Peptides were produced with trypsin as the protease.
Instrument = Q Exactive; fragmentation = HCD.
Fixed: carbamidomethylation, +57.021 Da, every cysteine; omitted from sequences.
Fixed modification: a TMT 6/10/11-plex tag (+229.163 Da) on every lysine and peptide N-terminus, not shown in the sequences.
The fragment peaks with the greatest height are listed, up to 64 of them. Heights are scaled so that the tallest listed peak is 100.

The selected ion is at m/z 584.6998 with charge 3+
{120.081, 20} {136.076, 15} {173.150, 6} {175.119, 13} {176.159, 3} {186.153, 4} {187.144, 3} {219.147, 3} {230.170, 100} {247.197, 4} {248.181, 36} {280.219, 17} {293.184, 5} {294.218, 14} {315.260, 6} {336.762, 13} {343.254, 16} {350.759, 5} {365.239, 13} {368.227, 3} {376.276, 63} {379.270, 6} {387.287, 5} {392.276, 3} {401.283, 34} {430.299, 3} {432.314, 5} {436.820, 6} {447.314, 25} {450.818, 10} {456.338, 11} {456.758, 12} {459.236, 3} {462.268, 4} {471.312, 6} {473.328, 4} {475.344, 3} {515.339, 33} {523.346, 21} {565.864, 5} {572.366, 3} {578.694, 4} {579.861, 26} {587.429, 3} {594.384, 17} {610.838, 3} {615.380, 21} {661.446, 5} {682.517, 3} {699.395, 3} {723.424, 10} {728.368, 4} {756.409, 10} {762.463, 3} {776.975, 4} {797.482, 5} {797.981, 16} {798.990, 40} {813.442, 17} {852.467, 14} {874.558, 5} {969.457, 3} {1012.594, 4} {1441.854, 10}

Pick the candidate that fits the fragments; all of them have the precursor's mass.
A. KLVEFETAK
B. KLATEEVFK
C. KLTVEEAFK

Option: C; peptide: KLTVEEAFK. How many b and y ions match? 5 for A, 6 for B and 13 for C.

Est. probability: 99%
Identified fragments: 230.170 intact tag | 376.276 y1+ | 401.283 b3++ | 515.339 b5++ | 579.861 b6++ | 615.380 b7++ | 523.346 y2+ | 120.081 immonium F | 594.384 y3+ | 852.467 y5+ | 294.218 b1++ | 450.818 b4++ | 723.424 y4+ | 350.759 b2++ | 578.694 precursor-H2O+++ | 392.276 b3-H2O++ | 587.429 b1+